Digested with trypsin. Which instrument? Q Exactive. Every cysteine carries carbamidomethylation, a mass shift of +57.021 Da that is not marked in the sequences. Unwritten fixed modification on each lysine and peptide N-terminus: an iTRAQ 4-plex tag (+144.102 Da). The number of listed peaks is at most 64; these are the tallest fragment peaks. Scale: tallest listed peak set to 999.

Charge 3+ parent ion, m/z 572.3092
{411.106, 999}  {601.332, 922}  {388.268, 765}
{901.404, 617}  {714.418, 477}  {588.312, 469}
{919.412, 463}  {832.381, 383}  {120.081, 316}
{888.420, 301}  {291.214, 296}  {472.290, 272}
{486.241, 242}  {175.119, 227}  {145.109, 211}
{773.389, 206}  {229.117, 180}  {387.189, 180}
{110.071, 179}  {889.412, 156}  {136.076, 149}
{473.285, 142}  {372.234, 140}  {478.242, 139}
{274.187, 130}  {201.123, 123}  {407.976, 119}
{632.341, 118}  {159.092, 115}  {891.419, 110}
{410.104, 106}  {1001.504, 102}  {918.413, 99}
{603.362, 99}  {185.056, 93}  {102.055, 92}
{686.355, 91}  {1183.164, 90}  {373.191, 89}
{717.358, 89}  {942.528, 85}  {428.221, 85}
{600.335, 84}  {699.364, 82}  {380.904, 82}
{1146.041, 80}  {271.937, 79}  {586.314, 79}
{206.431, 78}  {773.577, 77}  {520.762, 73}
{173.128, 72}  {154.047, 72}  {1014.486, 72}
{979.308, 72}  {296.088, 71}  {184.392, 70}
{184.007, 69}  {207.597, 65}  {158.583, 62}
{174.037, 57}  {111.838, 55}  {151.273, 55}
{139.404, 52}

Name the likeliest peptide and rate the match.
IVDEILDSLSSSHR
Estimated confidence: confident, 99%

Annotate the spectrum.
102.055 is imm(E), 110.071 is imm(H), 145.109 is intact tag, 175.119 is y(1), 472.290 is b(3), 486.241 is y(4), 601.332 is b(4), 686.355 is y(6), 714.418 is b(5), 773.389 is y(7), 888.420 is y(8), 942.528 is b(7), 1001.504 is y(9)

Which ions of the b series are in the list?
b3, b4, b5 and b7.

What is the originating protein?
F-actin-uncapping protein LRRC16A (Carmil1, Q6EDY6), residues 853 to 866.

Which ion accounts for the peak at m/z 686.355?
m/z 686.355 represents y(6), namely the last 6 residues (LSSSHR), charge 1+.